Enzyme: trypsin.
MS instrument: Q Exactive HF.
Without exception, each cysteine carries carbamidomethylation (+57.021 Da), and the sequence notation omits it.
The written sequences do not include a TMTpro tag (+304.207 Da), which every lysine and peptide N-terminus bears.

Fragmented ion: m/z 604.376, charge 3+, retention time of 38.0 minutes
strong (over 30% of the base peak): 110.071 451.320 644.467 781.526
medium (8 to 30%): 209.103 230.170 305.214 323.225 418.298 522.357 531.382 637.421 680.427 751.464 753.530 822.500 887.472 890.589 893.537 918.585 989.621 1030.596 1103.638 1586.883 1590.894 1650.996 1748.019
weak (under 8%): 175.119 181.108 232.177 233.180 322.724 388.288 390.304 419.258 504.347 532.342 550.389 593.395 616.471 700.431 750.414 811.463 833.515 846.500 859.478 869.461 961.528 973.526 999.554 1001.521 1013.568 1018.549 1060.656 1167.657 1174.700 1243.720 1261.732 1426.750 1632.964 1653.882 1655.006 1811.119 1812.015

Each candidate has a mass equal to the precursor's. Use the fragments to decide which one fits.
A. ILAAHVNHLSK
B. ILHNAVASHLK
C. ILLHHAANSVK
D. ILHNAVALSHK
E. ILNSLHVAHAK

Answer: C
Matched b and y fragment ions: 3 for A, 3 for B, 17 for C, 3 for D and 4 for E.

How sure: 99%
Ion assignments: imm. H = 110.071; internal HA-CO = 181.108; internal HA = 209.103; cleaved tag = 305.214; a1 = 390.304; b1 = 418.298; y1 = 451.320; b2 = 531.382; y2 = 550.389; a3 = 616.471; y3 = 637.421; b3 = 644.467; y4 = 751.464; a4 = 753.530; b4 = 781.526; y5 = 822.500; a5 = 890.589; y6 = 893.537; b5 = 918.585; b6 = 989.621; y7-NH3 = 1013.568; y7 = 1030.596; b7 = 1060.656; y8 = 1167.657; b8 = 1174.700; b9-H2O = 1243.720; b9 = 1261.732; prec = 1811.119